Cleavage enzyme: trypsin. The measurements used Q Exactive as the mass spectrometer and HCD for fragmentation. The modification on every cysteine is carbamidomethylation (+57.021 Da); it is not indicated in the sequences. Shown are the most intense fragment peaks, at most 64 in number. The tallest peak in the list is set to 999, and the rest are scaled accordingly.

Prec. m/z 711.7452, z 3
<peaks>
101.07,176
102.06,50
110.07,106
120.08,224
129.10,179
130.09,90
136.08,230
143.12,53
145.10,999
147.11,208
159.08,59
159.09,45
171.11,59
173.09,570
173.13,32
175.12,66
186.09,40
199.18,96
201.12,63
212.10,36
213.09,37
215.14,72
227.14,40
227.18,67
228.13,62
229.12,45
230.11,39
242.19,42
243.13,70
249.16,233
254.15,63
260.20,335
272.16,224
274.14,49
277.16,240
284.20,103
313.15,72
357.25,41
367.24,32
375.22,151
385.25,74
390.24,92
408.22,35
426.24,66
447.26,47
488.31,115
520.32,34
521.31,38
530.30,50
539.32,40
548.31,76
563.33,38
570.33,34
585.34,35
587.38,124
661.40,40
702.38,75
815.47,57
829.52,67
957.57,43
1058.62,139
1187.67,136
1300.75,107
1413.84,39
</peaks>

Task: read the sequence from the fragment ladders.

The 3+ precursor at m/z 711.7452 corresponds to a neutral mass of 2132.214 Da.

y series, read from the C-terminus, starting from water plus a proton (19.018):
y1 147.11: +128.09 = K
y2 260.20: +113.09 = L/I
y3 375.22: +115.02 = D
y4 488.31: +113.09 = L/I
y5 587.38: +99.07 = V
y? 829.52: +242.14 = possibly E + L/I, or K + N (order not shown)
y? 957.57: +128.05 = Q
y? 1058.62: +101.05 = T
y? 1187.67: +129.05 = E
y? 1300.75: +113.08 = L/I
y? 1413.84: +113.09 = L/I
Last y -> MH+ (whole peptide): 719.38 = an unread stretch

b series from the N-terminal end, starting value H+ (1.007):
b2 173.09: +172.08 = possibly A + T (order not shown)
b3 274.14: +101.05 = T

Given the precursor mass, the b ion at 274.14 and the y ion at 1413.84 break bonds that are 446.25 apart: an unread stretch

What the steps support is [gap 172.08]T[gap 446.25]LLETQ[gap 242.14]VLDLK; they leave the rest open. Leu and Ile weigh the same, so both are written L.

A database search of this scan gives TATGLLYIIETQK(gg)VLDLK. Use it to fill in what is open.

Gap 172.08 -> TA (172.085)
Gap 446.25 -> GLLY (446.253)
Gap 242.14 -> K(gg) (242.138)
Total: 2132.209 Da calculated, 2132.214 Da from the precursor.

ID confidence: 0.99
Assignments: 101.07: Q immonium, 102.06: E immonium, 129.10: y1-18, 130.09: y1-17, 136.08: Y immonium, 143.12: internal GL-28, 145.10: a2, 147.11: y1, 159.08: internal TG, 171.11: internal GL, 173.09: b2, 199.18: internal LL-28, 201.12: internal LD-28, 212.10: internal TQ-18, 215.14: internal IE-28, 227.18: internal LL, 229.12: internal LD, 230.11: internal TQ, 242.19: y2-18, 243.13: internal IE, 249.16: internal LY-28, 254.15: internal TGL-18, 260.20: y2, 272.16: internal TGL, 274.14: b3, 277.16: internal LY, 284.20: internal GLL, 313.15: b4-18, 375.22: y3, 385.25: internal TGLL, 390.24: internal LLY, 426.24: b5-18, 447.26: internal GLLY, 488.31: y4, 539.32: b6-18, 570.33: internal K(gg)VLD, 585.34: y9-18^2, 587.38: y5, 702.38: b7-18, 815.47: b8-18, 829.52: y6, 957.57: y7, 1058.62: y8, 1187.67: y9, 1300.75: y10, 1413.84: y11